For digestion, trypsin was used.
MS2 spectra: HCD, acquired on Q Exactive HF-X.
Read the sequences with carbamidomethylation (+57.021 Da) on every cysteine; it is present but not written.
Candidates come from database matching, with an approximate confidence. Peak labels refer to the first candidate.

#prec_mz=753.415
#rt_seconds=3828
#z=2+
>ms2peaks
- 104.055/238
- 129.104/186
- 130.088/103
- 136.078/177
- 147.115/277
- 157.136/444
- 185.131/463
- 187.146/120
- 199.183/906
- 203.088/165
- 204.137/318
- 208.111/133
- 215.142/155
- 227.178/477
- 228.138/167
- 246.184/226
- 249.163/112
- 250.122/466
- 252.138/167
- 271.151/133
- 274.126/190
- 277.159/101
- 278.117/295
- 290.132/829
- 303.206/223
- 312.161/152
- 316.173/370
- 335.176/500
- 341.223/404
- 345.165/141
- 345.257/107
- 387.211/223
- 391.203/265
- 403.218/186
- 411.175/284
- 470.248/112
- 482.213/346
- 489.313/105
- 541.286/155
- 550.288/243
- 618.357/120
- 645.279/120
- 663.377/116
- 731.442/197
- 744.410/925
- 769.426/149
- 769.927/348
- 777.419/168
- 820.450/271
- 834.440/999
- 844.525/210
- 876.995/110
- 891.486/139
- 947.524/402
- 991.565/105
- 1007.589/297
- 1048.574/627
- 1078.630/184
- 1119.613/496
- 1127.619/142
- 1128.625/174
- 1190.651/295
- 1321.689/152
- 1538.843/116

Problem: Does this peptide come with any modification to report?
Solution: No modification to report.

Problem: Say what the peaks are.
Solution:
744.410: precursor-H2O 2+
482.213: b5-NH3
204.137: y2
1007.589: y9
411.175: b4-NH3
147.115: y1
104.055: imm. M
303.206: y3
844.525: y8
731.442: y7
274.126: int(AMA)
129.104: y1-H2O
1078.630: y10
136.078: imm. Y
208.111: b2-H2O
618.357: y6
645.279: b6-NH3
489.313: y5
130.088: y1-NH3

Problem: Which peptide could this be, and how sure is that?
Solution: QPAMAYLLESVVGK (firm, 99%)
Likely co-fragmented peptide: LLNYITPDVVHVMMNGIVVK, charge 3, m/z 752.42; its peaks: b2 227.178, y2 246.184, b3 341.223, y3 345.257, y8 891.486, y10 1127.619